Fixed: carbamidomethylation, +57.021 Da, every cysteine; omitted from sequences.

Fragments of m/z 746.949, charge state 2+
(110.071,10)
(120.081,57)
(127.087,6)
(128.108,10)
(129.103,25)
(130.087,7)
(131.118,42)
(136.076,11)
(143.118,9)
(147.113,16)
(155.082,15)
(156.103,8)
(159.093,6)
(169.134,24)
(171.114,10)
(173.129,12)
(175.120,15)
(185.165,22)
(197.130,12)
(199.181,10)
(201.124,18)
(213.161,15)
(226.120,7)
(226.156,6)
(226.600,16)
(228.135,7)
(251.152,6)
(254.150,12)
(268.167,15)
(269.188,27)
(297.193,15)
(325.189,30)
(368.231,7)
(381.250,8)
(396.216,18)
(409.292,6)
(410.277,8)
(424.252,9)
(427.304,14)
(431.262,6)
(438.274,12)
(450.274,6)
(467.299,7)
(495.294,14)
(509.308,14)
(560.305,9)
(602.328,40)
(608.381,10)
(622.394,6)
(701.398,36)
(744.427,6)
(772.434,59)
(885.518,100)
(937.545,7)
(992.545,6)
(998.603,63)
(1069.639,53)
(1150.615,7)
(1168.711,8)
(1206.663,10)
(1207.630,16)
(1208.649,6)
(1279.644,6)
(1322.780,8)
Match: VAGPVAIIAVGAEVAR - almost certain
Modifications: none; Calculated mass: 1491.8773 Da; Bonds covered: 10 of 15; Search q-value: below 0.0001; Order taken from the database: V1-A2, G11-A15
Ions assigned: 127.087 [GP-CO internal]; 143.118 [a2]; 155.082 [GP internal]; 169.134 [PV-CO internal]; 171.114 [b2]; 175.120 [y1]; 197.130 [PV internal]; 226.120 [AGP internal]; 228.135 [b3]; 254.150 [GPV internal]; 268.167 [PVA internal]; 297.193 [a4]; 325.189 [b4]; 381.250 [PVAI internal]; 424.252 [b5]; 467.299 [a6]; 495.294 [b6]; 602.328 [y6]; 608.381 [b7]; 701.398 [y7]; 772.434 [y8]; 885.518 [y9]; 998.603 [y10]; 1069.639 [y11]; 1168.711 [y12]; 1322.780 [y14]

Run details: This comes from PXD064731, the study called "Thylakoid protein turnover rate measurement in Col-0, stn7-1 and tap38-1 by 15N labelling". Sample origin: Arabidopsis thaliana. The study asks how state transitions affect thylakoid protein turnover in Arabidopsis. In vivo 15N labelling was used to measure turnover rates in wild type Col-0 and in stn7-1 and tap38-1 knockout mutants, which are locked in State I and State II respectively. Only two wild-type runs, at labelling time points T0 and T1, are present here. Recorded for this sample: strain: Col-0; genotype: wild type; treatment: 15N metabolic labelling. Digest: trypsin. The instrument in this experiment was Orbitrap Exploris 240; ions were fragmented by HCD.